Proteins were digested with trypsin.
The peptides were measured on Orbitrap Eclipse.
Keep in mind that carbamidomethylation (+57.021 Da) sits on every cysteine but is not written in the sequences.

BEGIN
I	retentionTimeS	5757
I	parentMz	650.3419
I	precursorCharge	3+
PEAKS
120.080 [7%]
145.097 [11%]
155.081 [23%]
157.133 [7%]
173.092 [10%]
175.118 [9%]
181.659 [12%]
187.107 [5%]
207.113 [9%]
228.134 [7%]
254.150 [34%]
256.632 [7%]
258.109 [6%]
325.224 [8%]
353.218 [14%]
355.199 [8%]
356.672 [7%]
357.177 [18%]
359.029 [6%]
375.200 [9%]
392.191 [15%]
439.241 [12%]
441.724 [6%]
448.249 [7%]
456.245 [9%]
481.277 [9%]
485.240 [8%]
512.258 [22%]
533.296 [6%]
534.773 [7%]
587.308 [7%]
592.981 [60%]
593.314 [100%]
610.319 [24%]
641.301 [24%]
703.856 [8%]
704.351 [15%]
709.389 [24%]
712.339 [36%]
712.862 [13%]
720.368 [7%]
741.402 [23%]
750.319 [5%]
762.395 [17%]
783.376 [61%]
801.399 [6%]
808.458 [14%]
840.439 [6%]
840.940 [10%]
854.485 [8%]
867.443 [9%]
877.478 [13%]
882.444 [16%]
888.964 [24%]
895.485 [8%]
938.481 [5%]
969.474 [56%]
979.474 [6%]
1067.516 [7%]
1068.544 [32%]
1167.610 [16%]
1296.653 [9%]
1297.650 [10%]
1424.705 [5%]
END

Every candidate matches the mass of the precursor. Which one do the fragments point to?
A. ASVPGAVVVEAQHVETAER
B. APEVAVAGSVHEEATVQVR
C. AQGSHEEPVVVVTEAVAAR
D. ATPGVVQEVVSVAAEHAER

Candidate D: ATPGVVQEVVSVAAEHAER. The number of matched b and y ions is 6 for A, 5 for B, 1 for C and 23 for D.

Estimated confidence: 99%
Marked peaks:
m/z 145.10: a2
m/z 155.08: b2-H2O
m/z 173.09: b2
m/z 175.12: y1
m/z 187.11: int VS
m/z 228.13: int VQ
m/z 254.15: int PGV
m/z 256.63: y4^2
m/z 258.11: int QE
m/z 353.22: int PGVV
m/z 355.20: int TPGV
m/z 356.67: y6^2
m/z 357.18: int VQE
m/z 375.20: y3
m/z 392.19: y7^2
m/z 441.72: y8^2
m/z 456.25: int VVQE
m/z 481.28: int PGVVQ
m/z 485.24: y9^2
m/z 512.26: y4
m/z 534.77: y10^2
m/z 592.98: y17^3
m/z 593.31: y17^3 M+1
m/z 610.32: int PGVVQE
m/z 641.30: y5
m/z 703.86: y13-H2O^2
m/z 704.35: y13-NH3^2
m/z 712.34: y6
m/z 712.86: y13^2
m/z 762.40: y14^2
m/z 783.38: y7
m/z 840.44: y16^2
m/z 840.94: y16^2 M+1
m/z 882.44: y8
m/z 888.96: y17^2
m/z 969.47: y9
m/z 1068.54: y10
m/z 1167.61: y11
m/z 1296.65: y12
m/z 1297.65: y12 M+1
m/z 1424.71: y13